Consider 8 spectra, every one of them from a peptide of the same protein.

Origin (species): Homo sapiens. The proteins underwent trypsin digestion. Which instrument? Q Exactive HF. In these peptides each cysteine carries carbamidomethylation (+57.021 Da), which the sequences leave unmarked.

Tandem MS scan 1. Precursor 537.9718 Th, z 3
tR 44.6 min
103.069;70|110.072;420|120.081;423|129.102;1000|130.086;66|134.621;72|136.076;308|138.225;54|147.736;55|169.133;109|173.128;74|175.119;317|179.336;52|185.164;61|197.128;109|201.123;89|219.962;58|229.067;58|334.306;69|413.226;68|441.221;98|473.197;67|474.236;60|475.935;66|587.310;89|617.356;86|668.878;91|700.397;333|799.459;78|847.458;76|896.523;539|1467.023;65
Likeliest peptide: FKGVFHPVIISPDR
Probability: 99%
Fragment matches: 175.119: y1, 474.236: y4, 587.310: y5, 700.397: y6, 799.459: y7, 896.523: y8, 668.878: y12++, 169.133: internal PV-CO, 173.128: internal IS-CO, 197.128: internal PV, 201.123: internal IS, 441.221: internal GVFH, 110.072: Imm-H, 120.081: Imm-F

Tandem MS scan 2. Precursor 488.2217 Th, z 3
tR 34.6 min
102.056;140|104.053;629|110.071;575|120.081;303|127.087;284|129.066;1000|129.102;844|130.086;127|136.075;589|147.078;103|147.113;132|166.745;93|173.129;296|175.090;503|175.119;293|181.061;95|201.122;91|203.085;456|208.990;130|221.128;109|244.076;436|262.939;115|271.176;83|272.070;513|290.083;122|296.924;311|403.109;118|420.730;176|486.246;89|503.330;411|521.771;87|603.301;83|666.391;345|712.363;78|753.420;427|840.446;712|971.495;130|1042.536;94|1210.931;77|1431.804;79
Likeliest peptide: ECMAMSSYSLRK
Probability: 99%
Fragment matches: 147.113: y1, 503.330: y4, 666.391: y5, 753.420: y6, 840.446: y7, 420.730: y7++, 971.495: y8, 486.246: y8++, 1042.536: y9, 521.771: y9++, 290.083: b2, 129.102: y1-H2O, 130.086: y1-NH3, 272.070: b2-H2O, 403.109: b3-H2O, 102.056: a1, 173.129: internal SL-CO, 175.090: internal MA-CO, 201.122: internal SL, 203.085: internal MA, 104.053: Imm-M, 136.075: Imm-Y

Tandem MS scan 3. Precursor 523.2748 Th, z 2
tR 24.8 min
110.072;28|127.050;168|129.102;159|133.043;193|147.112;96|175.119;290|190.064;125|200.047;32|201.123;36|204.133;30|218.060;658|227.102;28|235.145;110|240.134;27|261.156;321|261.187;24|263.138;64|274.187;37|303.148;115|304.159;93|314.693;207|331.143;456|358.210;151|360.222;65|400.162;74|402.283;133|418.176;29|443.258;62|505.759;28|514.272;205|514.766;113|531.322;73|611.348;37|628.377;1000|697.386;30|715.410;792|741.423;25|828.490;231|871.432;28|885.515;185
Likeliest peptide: CGLSPEKVR
Probability: 99%
Fragment matches: 175.119: y1, 274.187: y2, 402.283: y3, 531.322: y4, 628.377: y5, 314.693: y5++, 715.410: y6, 358.210: y6++, 828.490: y7, 885.515: y8, 443.258: y8++, 218.060: b2, 331.143: b3, 418.176: b4, 871.432: b8, 611.348: y5-NH3, 200.047: b2-H2O, 400.162: b4-H2O, 133.043: a1, 190.064: a2, 303.148: a3, 514.272: prec-H2O++, 514.766: prec-NH3++, 201.123: internal LS, 227.102: internal PE

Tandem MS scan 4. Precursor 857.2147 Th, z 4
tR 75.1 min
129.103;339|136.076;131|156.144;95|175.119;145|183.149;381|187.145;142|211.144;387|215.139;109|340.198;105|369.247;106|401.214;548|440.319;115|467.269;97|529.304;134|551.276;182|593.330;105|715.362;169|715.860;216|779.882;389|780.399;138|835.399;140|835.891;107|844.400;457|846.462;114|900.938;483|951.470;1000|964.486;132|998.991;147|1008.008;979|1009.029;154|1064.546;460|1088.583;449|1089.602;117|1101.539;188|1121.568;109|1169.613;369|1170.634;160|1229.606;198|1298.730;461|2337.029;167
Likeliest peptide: VKIVYQDLEPLILTIEESIQHNSSFKPER
Probability: 99%
Fragment matches: 175.119: y1, 401.214: y3, 529.304: y4, 964.486: y8, 1101.539: y9, 551.276: y9++, 1229.606: y10, 715.362: y12++, 779.882: y13++, 844.400: y14++, 900.938: y15++, 951.470: y16++, 1008.008: y17++, 1064.546: y18++, 1169.613: y20++, 440.319: b4, 846.462: b7, 1088.583: b9, 593.330: b10++, 1298.730: b11, 835.399: y14-H2O++, 835.891: y14-NH3++, 998.991: y17-H2O++, 211.144: b2-NH3, 187.145: internal LT-CO, 215.139: internal LT, 136.076: Imm-Y, 715.860: y12++ M+1

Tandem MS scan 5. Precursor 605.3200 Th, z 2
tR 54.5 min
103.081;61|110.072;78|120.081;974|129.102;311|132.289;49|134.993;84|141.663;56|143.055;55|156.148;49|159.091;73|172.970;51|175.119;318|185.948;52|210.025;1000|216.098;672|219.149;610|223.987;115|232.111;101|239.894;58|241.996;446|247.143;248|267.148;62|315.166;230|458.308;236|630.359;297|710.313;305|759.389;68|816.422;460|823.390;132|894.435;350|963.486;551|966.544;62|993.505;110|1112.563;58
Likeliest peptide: VFFGEGDGIIR
Probability: 99%
Fragment matches: 175.119: y1, 458.308: y4, 630.359: y6, 816.422: y8, 963.486: y9, 247.143: b2, 219.149: a2, 120.081: Imm-F
Further peaks fit a co-eluting peptide: TNVALMCMLR [z=2] - 216.098: b2, 315.166: b3, 710.313: y5, 894.435: y7, 993.505: y8

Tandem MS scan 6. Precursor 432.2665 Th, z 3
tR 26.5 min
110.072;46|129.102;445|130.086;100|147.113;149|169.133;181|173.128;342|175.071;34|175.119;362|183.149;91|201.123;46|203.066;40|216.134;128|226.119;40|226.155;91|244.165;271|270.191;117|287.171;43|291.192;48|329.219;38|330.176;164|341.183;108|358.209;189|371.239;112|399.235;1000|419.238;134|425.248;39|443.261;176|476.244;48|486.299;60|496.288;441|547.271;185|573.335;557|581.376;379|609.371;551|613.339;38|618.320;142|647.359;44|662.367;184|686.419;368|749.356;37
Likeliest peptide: RLEPIISKNPK
Probability: 99%
Fragment matches: 147.113: y1, 244.165: y2, 358.209: y3, 486.299: y4, 573.335: y5, 287.171: y5++, 686.419: y6, 270.191: b2, 399.235: b3, 496.288: b4, 609.371: b5, 129.102: y1-H2O, 130.086: y1-NH3, 226.155: y2-H2O, 341.183: y3-NH3, 371.239: a3, 581.376: a5, 173.128: internal IS-CO, 201.123: internal IS, 216.134: internal SK, 329.219: internal ISK, 330.176: internal SKN, 443.261: internal ISKN

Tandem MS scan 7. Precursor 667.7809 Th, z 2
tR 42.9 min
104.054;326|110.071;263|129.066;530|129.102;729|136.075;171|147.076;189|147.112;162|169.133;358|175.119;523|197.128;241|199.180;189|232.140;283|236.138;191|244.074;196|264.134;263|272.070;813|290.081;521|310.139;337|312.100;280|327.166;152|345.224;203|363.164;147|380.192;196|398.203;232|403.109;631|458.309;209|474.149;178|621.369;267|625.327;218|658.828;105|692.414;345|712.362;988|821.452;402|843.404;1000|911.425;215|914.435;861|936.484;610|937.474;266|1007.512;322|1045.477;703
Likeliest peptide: ECMAMSSYSLR
Probability: 99%
Fragment matches: 175.119: y1, 625.327: y5, 712.362: y6, 843.404: y7, 914.435: y8, 1045.477: y9, 290.081: b2, 272.070: b2-H2O, 403.109: b3-H2O, 474.149: b4-H2O, 104.054: Imm-M, 136.075: Imm-Y

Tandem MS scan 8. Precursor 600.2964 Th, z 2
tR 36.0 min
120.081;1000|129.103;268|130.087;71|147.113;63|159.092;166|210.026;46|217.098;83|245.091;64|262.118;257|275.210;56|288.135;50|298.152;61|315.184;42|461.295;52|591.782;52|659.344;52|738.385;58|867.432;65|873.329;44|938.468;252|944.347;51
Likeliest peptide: FNAENYWKK
Probability: 99%
Fragment matches: 147.113: y1, 275.210: y2, 461.295: y3, 738.385: y5, 867.432: y6, 938.468: y7, 262.118: b2, 129.103: y1-H2O, 130.087: y1-NH3, 245.091: b2-NH3, 591.782: prec-NH3++, 120.081: Imm-F, 159.092: Imm-W

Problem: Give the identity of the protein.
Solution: Aldehyde oxidase (AOX1, Q06278).

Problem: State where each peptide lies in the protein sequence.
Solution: FKGVFHPVIISPDR (277-290), VFFGEGDGIIR (447-457), VKIVYQDLEPLILTIEESIQHNSSFKPER (693-721), CGLSPEKVR (943-951), ECMAMSSYSLR (979-989), ECMAMSSYSLRK (979-990), FNAENYWKK (996-1004), RLEPIISKNPK (1109-1119).

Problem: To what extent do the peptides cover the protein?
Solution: Coverage 7% (95/1338 residues).